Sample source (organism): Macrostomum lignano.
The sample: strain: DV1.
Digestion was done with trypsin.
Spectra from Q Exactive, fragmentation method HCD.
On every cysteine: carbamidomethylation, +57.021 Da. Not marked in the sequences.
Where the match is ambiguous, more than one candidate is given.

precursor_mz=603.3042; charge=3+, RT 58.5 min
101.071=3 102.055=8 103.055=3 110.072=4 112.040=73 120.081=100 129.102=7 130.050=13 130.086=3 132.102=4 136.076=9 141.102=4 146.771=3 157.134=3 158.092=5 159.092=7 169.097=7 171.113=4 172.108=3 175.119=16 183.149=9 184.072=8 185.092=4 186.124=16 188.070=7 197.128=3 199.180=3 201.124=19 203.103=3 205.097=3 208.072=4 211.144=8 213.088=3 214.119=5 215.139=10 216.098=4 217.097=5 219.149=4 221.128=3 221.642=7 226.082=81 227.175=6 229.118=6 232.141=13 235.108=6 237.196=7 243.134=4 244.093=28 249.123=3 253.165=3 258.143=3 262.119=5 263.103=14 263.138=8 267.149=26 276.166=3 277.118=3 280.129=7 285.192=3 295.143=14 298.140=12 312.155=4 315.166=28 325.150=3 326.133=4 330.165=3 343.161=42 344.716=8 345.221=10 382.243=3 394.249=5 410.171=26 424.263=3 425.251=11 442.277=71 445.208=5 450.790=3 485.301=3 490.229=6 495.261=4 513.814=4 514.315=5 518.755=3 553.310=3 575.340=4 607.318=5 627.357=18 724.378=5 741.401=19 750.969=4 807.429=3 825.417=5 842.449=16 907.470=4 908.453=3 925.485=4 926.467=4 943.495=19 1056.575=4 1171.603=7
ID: (ac)-SNVFFDITTNGQPLGR
Certainty: high, 99%
Competing matches: none
PTMs: acetylation on the N-terminus
Formula: C80H122N22O26
Calculated mass: 1806.8901 Da
Mass error: +0.4 ppm
Intensity explained: 71%
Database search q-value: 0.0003
Measured neutral mass: 1806.891 Da
Residues the ladder does not order: G11-Q12
Peak identities:
120.081	immonium F
226.082	b2-H2O
442.277	y4
343.161	b3
315.166	a3
244.093	b2
410.171	internal FFD
267.149	internal FF-CO
201.124	internal DI-CO
943.495	y9
741.401	y7
627.357	y6
842.449	y8
175.119	y1
186.124	internal NV-CO
263.103	internal FD
295.143	internal FF
130.050	b1
232.141	y2
425.251	y4-NH3
345.221	y3
215.139	internal IT
183.149	internal PL-CO
211.144	internal PL
102.055	a1
1171.603	y11
221.642	y4++
235.108	internal FD-CO
490.229	b4
229.118	internal DI
214.119	internal NV
724.378	y7-NH3
825.417	y8-NH3
158.092	y1-NH3
171.113	internal LG
185.092	internal TT-H2O
216.098	a2
926.467	y9-NH3
925.485	y9-H2O
1056.575	y10
312.155	internal DIT-H2O
326.133	b3-NH3
101.071	immonium Q
197.128	internal IT-H2O
330.165	internal DIT
203.103	internal TT
325.150	b3-H2O
553.310	y5-NH3